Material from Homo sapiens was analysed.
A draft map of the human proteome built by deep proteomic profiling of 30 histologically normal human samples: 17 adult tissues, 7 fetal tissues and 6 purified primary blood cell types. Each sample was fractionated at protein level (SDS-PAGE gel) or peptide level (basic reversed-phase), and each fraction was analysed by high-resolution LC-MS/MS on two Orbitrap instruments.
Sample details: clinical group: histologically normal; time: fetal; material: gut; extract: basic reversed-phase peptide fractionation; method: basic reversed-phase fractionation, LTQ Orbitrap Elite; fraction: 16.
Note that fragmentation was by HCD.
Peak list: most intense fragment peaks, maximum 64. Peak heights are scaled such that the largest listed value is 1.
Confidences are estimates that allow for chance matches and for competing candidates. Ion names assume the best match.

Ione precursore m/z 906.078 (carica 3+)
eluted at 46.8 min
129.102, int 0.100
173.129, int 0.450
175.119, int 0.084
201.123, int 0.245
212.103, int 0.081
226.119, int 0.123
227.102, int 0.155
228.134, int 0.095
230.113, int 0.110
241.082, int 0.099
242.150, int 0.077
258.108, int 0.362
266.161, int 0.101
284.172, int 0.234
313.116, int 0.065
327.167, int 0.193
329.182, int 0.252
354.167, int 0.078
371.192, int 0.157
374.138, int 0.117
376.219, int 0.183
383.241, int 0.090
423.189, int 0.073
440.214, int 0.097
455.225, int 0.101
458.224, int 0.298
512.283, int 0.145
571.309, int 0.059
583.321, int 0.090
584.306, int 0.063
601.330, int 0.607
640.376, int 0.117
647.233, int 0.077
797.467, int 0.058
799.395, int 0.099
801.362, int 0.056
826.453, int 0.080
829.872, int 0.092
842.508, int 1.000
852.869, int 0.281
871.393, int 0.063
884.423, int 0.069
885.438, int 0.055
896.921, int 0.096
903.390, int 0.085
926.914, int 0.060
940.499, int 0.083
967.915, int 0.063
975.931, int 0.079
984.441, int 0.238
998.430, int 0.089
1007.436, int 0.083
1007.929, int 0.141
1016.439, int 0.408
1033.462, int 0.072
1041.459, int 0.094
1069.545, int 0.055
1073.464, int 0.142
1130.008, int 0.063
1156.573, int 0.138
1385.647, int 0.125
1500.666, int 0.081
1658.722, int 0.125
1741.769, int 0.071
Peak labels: 129.102 [y1-H2O]; 173.129 [a2]; 201.123 [b2]; 212.103 [int NP]; 227.102 [int PE]; 228.134 [int LN]; 230.113 [int QE-CO]; 242.150 [int LQ]; 258.108 [int QE]; 266.161 [y2-H2O]; 284.172 [y2]; 329.182 [b3]; 371.192 [int LQE]; 374.138 [int PEM(+15.99)]; 383.241 [y3]; 440.214 [b4-H2O]; 458.224 [b4]; 512.283 [y4]; 571.309 [b5]; 640.376 [y5]; 647.233 [int PEM(+15.99)GTD]; 801.362 [y13++]; 826.453 [y6]; 829.872 [y14++]; 871.393 [y15-CH4SO++]; 903.390 [y15++]; 940.499 [y7]; 967.915 [y16++]; 984.441 [y17-CH4SO++]; 1007.436 [y17-H2O++]; 1007.929 [y17-NH3++]; 1016.439 [y17++]; 1041.459 [b9-NH3]; 1069.545 [y8]; 1073.464 [y18++]; 1130.008 [y19++]; 1156.573 [y9]; 1385.647 [y11]; 1500.666 [y12]; 1741.769 [y15-CH4SO]
Hits:
  SLQELNPEM(+15.99)GTDNDSENWKEVHK (99%)
Theoretical neutral mass: 2715.2082 Da
Intensity explained: 59%
Bonds covered: 19 of 22
Source protein: L-lactate dehydrogenase B chain (LDHB, P07195)
Residues: 211-233
Observed mass: 2715.212 Da
Residues whose order the peaks leave open: S1-L2, N13-D14, H22-K23